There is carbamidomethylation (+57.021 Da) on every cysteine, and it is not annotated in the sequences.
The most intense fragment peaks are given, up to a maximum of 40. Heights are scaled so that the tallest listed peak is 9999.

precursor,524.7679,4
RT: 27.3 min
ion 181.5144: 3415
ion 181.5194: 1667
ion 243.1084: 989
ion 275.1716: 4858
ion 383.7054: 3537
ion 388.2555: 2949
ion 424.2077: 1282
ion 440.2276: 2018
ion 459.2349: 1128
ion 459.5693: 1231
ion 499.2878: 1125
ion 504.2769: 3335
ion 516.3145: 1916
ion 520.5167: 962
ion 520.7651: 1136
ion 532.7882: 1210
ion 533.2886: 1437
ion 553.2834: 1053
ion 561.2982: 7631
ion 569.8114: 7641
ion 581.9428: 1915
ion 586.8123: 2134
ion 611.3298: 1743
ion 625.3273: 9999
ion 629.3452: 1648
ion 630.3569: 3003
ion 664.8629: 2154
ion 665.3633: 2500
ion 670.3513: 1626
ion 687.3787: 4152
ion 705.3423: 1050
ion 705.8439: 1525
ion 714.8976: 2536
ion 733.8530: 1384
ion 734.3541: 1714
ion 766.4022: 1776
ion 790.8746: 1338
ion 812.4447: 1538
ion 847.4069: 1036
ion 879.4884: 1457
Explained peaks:
275.17	y3
388.26	y4
516.31	y5
630.36	y6
687.38	y7
847.41	y8
424.21	y8²⁺
734.35	y14²⁺
629.35	b5
766.40	b6
383.71	b6²⁺
879.49	b7
504.28	b8²⁺
532.79	b9²⁺
561.30	b10²⁺
625.33	b11²⁺
705.34	b12²⁺
733.85	b13²⁺
790.87	b14²⁺
499.29	y5-NH3
670.35	y7-NH3
611.33	b5-H2O
520.52	precursor-NH3⁴⁺
243.11	internal NQ
520.77	precursor-NH3⁴⁺+i
533.29	b9²⁺+i
705.84	b12²⁺+i
Assignment: MREIVHIQGGQCGNQIGAK
Certainty: 0.99
PTMs: only the fixed ones
Calculated mass: 2095.0415 Da
Share of listed intensity explained: 68%
Cleavages seen: 12 of 18
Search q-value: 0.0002
From protein: Tubulin beta-1/beta-2 chain (TUBB1, P04690)
Position in protein: 1-19
Order taken from the database: M1-V5, G17-K19

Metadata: Derived from Chlamydomonas reinhardtii. Sample conditions: strain: CC-4422 (dhc1b-3, mt+); genotype: dhc1b-3 temperature-sensitive dynein-2 heavy chain mutant; material: cilia; treatment: 34 °C for 10 hours, in situ DSSO cross-linking; medium: Tris-acetate-phosphate (TAP); extract: DSSO cross-linked peptides, size exclusion chromatography fraction; fraction: SEC C4. Protein cleavage by trypsin. Source instrument: Orbitrap Eclipse.